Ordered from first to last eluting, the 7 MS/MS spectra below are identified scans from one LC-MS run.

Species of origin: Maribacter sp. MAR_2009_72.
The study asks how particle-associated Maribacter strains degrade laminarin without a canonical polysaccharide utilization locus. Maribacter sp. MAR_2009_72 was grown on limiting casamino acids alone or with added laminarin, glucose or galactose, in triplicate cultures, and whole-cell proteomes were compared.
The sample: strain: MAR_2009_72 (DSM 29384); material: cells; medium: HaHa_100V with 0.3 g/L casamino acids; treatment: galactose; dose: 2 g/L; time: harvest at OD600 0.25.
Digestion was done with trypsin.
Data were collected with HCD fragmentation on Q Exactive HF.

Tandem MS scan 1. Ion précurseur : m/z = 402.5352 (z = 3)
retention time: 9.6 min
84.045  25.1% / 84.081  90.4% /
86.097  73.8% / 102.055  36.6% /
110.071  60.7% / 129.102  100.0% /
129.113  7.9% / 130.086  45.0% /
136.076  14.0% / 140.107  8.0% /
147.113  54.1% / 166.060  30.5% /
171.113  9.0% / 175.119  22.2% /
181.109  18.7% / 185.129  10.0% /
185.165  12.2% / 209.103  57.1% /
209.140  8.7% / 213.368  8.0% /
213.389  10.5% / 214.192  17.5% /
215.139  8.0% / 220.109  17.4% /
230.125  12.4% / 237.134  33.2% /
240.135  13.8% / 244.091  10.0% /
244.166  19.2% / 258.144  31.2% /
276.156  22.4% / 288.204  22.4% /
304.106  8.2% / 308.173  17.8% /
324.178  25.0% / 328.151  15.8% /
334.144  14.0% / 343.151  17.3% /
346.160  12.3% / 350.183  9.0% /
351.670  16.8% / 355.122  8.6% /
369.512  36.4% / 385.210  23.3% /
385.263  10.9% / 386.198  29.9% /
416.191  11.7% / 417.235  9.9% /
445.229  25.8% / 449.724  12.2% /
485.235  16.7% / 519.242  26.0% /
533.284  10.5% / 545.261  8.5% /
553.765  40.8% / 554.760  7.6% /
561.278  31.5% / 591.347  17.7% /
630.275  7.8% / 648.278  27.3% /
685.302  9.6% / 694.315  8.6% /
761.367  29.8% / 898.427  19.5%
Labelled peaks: 147.11 y1 +K; 276.16 y2 +E; 519.24 y4 +NE; 648.28 y5 +E; 761.37 y6 +L; 898.43 y7 +H; 485.24 y8²⁺ +A; 553.77 y9²⁺ +H; 369.51 y9³⁺; 237.13 b2 +VH; 308.17 b3 +A; 445.23 b4 +H; 129.10 y1-H2O; 130.09 y1-NH3; 258.14 y2-H2O; 630.28 y5-H2O; 209.14 a2; 417.24 a4; 346.16 internal HAH; 84.05 Imm-E-H2O; 84.08 Imm-K-NH3; 86.10 Imm-L/I; 102.06 Imm-E; 110.07 Imm-H
Peptide: VHAHLENEEK (confident)
Formula: C51H80N16O18; Error: +0.1 ppm; Measured neutral mass: 1204.584 Da

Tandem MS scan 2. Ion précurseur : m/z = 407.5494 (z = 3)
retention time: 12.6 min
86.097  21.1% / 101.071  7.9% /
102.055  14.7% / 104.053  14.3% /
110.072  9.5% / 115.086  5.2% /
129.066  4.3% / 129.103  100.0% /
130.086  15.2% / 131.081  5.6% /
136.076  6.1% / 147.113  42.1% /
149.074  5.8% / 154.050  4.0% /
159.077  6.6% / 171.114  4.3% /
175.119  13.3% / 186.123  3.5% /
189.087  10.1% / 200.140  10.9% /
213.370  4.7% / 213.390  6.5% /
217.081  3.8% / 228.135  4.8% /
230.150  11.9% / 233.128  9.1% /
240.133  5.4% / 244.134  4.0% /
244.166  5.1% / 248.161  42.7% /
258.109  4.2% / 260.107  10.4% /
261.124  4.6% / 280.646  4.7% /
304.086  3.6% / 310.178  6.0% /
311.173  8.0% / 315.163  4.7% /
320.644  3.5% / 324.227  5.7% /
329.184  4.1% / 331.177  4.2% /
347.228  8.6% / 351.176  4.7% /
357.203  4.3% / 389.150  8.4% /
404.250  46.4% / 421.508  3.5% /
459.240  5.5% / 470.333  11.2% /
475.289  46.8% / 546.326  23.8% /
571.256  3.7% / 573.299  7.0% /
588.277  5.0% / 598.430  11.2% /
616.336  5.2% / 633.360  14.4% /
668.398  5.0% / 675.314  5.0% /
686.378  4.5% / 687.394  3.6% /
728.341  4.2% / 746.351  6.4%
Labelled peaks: 147.11 y1 +K; 248.16 y2 +T; 347.23 y3 +V; 404.25 y4 +G; 475.29 y5 +A; 546.33 y6 +A; 633.36 y7 +S; 200.14 b2 +AK; 331.18 b3 +M; 459.24 b4 +Q; 588.28 b5 +E; 675.31 b6 +S; 746.35 b7 +A; 129.10 y1-H2O; 130.09 y1-NH3; 230.15 y2-H2O; 616.34 y7-NH3; 571.26 b5-NH3; 728.34 b7-H2O; 129.07 internal AG; 131.08 internal SA-CO; 159.08 internal SA; 189.09 internal ES-CO; 217.08 internal ES; 228.14 internal AGV; 258.11 internal QE; 260.11 internal MQ; 329.18 internal AGVT; 389.15 internal MQE; 101.07 Imm-Q; 102.06 Imm-E; 104.05 Imm-M
Peptide: AKMQESAAGVTK (confident)
Formula: C50H89N15O18S; Error: +2.7 ppm; Measured neutral mass: 1219.626 Da

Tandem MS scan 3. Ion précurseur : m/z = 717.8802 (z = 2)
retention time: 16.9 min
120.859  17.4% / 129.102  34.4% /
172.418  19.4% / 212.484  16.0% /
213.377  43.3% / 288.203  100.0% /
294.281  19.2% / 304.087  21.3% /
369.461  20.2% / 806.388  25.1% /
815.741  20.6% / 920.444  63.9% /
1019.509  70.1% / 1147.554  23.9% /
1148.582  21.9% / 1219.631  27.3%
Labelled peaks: 288.20 y2 +IR; 806.39 y7; 920.44 y8 +N; 1019.51 y9 +V; 1219.63 y11 +TV; 1147.55 b11
Peptide: KSTVVNTSQSDIR (fairly confident)
Formula: C58H103N19O23; Error: -1.1 ppm; Measured neutral mass: 1433.746 Da

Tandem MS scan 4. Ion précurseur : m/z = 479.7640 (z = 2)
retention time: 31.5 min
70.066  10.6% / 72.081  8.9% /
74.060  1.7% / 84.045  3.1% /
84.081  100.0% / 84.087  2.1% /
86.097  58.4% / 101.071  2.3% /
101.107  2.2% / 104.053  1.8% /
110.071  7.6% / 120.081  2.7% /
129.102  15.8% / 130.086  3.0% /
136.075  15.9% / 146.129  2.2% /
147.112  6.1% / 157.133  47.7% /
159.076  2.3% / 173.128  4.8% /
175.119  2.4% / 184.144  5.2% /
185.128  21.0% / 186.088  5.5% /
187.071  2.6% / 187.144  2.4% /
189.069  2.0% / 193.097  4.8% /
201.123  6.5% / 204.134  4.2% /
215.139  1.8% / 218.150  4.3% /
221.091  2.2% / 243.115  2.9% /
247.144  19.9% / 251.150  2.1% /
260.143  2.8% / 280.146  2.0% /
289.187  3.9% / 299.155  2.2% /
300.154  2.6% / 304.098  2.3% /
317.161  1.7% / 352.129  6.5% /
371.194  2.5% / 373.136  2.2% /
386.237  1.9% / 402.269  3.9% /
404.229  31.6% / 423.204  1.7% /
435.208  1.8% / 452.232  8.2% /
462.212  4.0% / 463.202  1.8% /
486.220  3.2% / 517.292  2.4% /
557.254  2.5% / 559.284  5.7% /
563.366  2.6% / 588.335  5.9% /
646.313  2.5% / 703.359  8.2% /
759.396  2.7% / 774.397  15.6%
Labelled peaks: 147.11 y1 +K; 218.15 y2 +A; 289.19 y3 +A; 402.27 y4 +L; 517.29 y5 +D; 588.34 y6 +A; 703.36 y7 +D; 774.40 y8 +A; 185.13 b2 +AL; 371.19 b4 +AD; 557.25 b6 +AD; 129.10 y1-H2O; 130.09 y1-NH3; 201.12 y2-NH3; 157.13 a2; 300.15 internal LAD; 373.14 internal ADAD; 84.08 Imm-K-NH3; 86.10 Imm-L/I; 101.11 Imm-K
Peptide: ALADADLAAK (confident)
Formula: C41H71N11O15; Error: +0.4 ppm; Measured neutral mass: 957.513 Da

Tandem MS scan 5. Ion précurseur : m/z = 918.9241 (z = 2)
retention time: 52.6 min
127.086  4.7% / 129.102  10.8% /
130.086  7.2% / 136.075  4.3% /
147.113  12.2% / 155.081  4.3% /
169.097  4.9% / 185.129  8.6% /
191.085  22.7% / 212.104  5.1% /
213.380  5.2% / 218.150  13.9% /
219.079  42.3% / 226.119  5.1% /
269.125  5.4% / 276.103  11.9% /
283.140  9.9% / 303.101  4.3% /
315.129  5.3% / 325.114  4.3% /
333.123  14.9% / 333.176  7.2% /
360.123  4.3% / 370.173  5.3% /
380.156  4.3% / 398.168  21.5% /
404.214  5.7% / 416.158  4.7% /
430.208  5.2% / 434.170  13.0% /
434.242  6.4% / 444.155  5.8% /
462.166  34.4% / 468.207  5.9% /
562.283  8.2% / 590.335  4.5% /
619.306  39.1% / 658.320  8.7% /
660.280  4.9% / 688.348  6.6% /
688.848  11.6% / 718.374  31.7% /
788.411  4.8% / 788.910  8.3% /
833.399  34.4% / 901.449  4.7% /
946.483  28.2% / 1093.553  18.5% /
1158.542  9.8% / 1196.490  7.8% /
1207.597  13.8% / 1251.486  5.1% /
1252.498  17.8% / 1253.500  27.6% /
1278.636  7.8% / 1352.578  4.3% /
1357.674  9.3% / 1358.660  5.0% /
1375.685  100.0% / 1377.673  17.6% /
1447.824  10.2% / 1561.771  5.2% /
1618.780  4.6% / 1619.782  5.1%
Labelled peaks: 147.11 y1 +K; 218.15 y2 +A; 333.18 y3 +D; 404.21 y4 +A; 562.28 y6 +GT; 619.31 y7 +G; 718.37 y8 +V; 833.40 y9 +D; 946.48 y10 +L; 1093.55 y11 +F; 1207.60 y12 +N; 1278.64 y13 +A; 1375.69 y14 +P; 688.35 y14²⁺; 1618.78 y17 +GGE; 219.08 b2 +M[Oxidation]A; 276.10 b3 +G; 333.12 b4 +G; 462.17 b5 +E; 129.10 y1-H2O; 130.09 y1-NH3; 1357.67 y14-H2O; 1358.66 y14-NH3; 155.08 b2-CH4SO; 212.10 b3-CH4SO; 269.13 b4-CH4SO; 398.17 b5-CH4SO; 444.16 b5-H2O; 191.09 a2; 434.17 a5; 169.10 internal PA; 283.14 internal PAN; 315.13 internal AGGE; 430.21 internal PANF; 658.32 internal PANFLD; 1619.78 y17+i
Peptide: M[Oxidation]AGGEPANFLDVGGTADAK (confident)
Formula: C77H121N21O29S; Error: -1.3 ppm; Measured neutral mass: 1835.834 Da

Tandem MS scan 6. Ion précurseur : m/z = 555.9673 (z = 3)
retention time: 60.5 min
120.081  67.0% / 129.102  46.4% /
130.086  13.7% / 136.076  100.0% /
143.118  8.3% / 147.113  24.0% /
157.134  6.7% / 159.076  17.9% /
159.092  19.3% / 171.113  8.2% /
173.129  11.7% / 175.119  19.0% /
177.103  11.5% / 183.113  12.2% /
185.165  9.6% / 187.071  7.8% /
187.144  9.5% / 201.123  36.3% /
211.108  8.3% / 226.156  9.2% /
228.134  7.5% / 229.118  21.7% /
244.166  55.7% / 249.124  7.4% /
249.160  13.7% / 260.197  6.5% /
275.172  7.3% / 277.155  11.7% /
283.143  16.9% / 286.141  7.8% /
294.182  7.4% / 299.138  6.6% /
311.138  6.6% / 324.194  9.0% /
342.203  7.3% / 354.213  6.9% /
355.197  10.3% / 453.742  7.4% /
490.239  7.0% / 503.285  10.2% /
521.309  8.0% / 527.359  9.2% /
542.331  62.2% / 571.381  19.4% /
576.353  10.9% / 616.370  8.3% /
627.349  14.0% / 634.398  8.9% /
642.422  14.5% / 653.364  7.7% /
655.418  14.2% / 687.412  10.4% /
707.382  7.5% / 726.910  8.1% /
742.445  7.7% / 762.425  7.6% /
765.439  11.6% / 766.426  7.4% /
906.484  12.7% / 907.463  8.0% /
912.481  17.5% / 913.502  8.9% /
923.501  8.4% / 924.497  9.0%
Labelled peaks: 147.11 y1 +K; 244.17 y2 +P; 542.33 y5 +GLQ; 655.42 y6 +L; 742.45 y7 +S; 913.50 y9 +GN; 229.12 b2 +EV; 342.20 b3 +I; 129.10 y1-H2O; 130.09 y1-NH3; 226.16 y2-H2O; 354.21 y3-H2O; 355.20 y3-NH3; 211.11 b2-H2O; 324.19 b3-H2O; 201.12 a2; 143.12 internal LG-CO; 159.08 internal TG; 171.11 internal LG; 249.12 internal FT; 249.16 internal IY-CO; 277.16 internal IY; 283.14 internal YF-CO; 311.14 internal YF; 120.08 Imm-F; 136.08 Imm-Y
Peptide: EVIYFTGNSLGLQPK (confident)
Formula: C77H120N18O23; Error: +1.6 ppm; Measured neutral mass: 1664.880 Da
Another precursor seems to contribute: KINDGVLGDIAPTILK (3+), giving 260.20 y2; 571.38 y5; 627.35 b6; 642.42 y6; 912.48 b9

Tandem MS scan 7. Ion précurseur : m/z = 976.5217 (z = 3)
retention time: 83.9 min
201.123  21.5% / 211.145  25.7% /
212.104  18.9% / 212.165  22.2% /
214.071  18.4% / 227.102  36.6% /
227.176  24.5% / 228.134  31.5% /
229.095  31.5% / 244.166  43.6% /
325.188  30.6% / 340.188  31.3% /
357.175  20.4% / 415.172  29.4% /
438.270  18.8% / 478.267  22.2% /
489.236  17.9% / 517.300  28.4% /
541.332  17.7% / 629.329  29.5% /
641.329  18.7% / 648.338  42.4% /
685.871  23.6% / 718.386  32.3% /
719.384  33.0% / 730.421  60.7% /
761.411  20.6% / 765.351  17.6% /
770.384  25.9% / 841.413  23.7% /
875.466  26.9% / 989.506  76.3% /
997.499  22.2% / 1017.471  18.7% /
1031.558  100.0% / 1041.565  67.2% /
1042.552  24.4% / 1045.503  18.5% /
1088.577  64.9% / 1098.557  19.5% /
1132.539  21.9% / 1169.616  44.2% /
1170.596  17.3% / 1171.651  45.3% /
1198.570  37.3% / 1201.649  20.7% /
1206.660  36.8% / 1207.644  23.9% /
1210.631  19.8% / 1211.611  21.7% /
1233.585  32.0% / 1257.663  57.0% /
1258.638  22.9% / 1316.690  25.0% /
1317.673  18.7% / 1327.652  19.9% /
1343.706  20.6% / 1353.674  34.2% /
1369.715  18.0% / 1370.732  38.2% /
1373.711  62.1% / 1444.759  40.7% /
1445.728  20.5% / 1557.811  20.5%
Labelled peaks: 517.30 y4; 648.34 y5 +M; 761.41 y6 +L; 875.47 y7 +N; 989.51 y8 +N; 1088.58 y9 +V; 1201.65 y10 +L; 1316.69 y11 +D; 1373.71 y12 +G; 1444.76 y13 +A; 1557.81 y14 +L; 730.42 b6; 1031.56 b9 +PGF; 1257.66 b11 +PE; 629.33 b11²⁺; 1370.73 b12 +I; 685.87 b12²⁺; 1042.55 y19-NH3²⁺; 340.19 internal PEI; 357.18 internal LAGD; 489.24 internal PIYD; 641.33 internal PGFPEI
Peptide: KPIYDIPGFPEILAGDLVNNLMEQIK (confident)
Formula: C135H215N31O39S; Error: -2.8 ppm; Measured neutral mass: 2926.543 Da